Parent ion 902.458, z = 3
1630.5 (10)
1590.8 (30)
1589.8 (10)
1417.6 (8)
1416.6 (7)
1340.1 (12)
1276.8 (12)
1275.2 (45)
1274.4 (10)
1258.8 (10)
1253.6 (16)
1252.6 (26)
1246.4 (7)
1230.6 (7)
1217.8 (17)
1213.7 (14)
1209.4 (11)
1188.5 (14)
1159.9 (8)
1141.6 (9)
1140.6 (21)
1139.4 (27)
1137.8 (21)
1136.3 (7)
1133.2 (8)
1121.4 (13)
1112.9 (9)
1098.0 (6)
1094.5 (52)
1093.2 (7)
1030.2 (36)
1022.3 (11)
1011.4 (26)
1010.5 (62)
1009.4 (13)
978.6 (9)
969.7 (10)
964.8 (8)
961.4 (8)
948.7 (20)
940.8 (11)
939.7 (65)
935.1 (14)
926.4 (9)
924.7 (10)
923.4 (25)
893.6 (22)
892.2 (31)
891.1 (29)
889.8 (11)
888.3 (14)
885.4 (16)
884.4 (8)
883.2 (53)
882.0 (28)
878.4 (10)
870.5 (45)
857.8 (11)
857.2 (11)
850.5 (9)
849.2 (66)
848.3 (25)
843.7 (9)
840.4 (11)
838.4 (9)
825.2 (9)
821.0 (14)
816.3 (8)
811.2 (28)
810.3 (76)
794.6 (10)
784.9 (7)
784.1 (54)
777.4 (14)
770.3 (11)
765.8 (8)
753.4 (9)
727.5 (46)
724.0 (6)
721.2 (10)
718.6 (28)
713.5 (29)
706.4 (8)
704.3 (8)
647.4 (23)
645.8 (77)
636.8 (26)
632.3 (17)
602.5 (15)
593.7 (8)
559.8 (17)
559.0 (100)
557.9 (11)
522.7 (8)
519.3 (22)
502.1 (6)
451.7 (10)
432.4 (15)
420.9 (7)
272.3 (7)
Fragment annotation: 272.3 y2 | 432.4 y3 | 451.7 b4++ | 502.1 y4-NH3 | 519.3 y4 | 559.0 b6++ | 602.5 b7++ | 645.8 b8++ | 647.4 y5 | 718.6 b9-H2O++ | 727.5 b9++ | 784.1 b10++ | 810.3 y6 | 811.2 y6 isotope | 848.3 b11++ | 883.2 b12-H2O++ | 885.4 b4-NH3 | 892.2 b12++ | 923.4 y7 | 939.7 b13-H2O++ | 948.7 b13++ | 1010.5 y8 | 1011.4 y8 isotope | 1030.2 b14++ | 1094.5 b15++ | 1137.8 b16++ | 1139.4 y9 | 1140.6 y9 isotope | 1217.8 b17++ | 1252.6 y10 | 1253.6 y10 isotope | 1589.8 y13
Best match: [TMT6plex]-K[TMT6plex]NSNVDSSYLESLYQSC[Carbamidomethyl]PR (confident, 99%)
Modifications: a TMT 6/10/11-plex tag on the N-terminus, a TMT 6/10/11-plex tag on K1 and carbamidomethylation on C17 | Theoretical neutral mass: 2704.3532 Da | Explained intensity: 54% | Cleavages seen: 13 of 18 | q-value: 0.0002 | Protein's organism: Homo sapiens | Observed mass: 2704.352 Da | Residues the ladder does not order: K1-N4, V5-D6, P18-R19

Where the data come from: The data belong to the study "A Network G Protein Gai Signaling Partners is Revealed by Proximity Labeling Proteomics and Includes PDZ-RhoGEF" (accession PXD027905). Species of origin: Homo sapiens. Protease: trypsin. Note that the data were acquired on Orbitrap Fusion with CID fragmentation. Fragment m/z values are accurate only to about 0.5.